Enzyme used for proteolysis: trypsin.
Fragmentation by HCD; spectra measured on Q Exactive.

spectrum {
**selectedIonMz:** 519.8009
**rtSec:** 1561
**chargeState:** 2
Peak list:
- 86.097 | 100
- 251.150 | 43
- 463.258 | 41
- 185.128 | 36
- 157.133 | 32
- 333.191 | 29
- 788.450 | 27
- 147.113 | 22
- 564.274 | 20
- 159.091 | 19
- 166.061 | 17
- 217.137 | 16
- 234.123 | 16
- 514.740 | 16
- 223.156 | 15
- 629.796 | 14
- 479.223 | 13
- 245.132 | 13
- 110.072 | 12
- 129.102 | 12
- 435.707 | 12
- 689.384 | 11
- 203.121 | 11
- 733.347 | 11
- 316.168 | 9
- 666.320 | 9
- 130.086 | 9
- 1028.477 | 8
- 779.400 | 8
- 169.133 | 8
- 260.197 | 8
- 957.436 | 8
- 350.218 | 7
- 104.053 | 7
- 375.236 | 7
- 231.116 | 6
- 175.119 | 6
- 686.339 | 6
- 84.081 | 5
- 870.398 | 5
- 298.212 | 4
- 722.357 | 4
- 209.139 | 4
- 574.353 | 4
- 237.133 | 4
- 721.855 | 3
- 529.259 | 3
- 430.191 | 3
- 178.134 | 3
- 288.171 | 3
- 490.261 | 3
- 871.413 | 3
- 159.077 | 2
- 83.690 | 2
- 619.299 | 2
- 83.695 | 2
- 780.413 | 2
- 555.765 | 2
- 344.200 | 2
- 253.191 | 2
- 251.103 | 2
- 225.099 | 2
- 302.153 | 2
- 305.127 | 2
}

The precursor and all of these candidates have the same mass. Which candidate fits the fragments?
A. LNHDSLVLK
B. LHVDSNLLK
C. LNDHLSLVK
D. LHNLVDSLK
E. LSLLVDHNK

Selected: B, LHVDSNLLK. Count the b and y ions that match: 4 for A, 10 for B, 2 for C, 6 for D and 2 for E.

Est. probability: 99%
Ions assigned: 86.097 -> imm. L/I; 251.150 -> b2; 463.258 -> y8(2+); 788.450 -> y7; 147.113 -> y1; 223.156 -> a2; 110.072 -> imm. H; 129.102 -> y1-H2O; 689.384 -> y6; 666.320 -> b6; 130.086 -> y1-NH3; 779.400 -> b7; 260.197 -> y2; 350.218 -> b3; 84.081 -> imm. K-NH3; 209.139 -> internal HV-CO; 574.353 -> y5; 237.133 -> internal HV; 430.191 -> internal DSNL
Further peaks fit a co-eluting peptide: IAIMVASHNEDTVR (3+, m/z 519.27): 175.119 -> y1; 185.128 -> b2; 298.212 -> b3; 375.236 -> y3; 490.261 -> y4; 733.347 -> y6; 957.436 -> y8; 1028.477 -> y9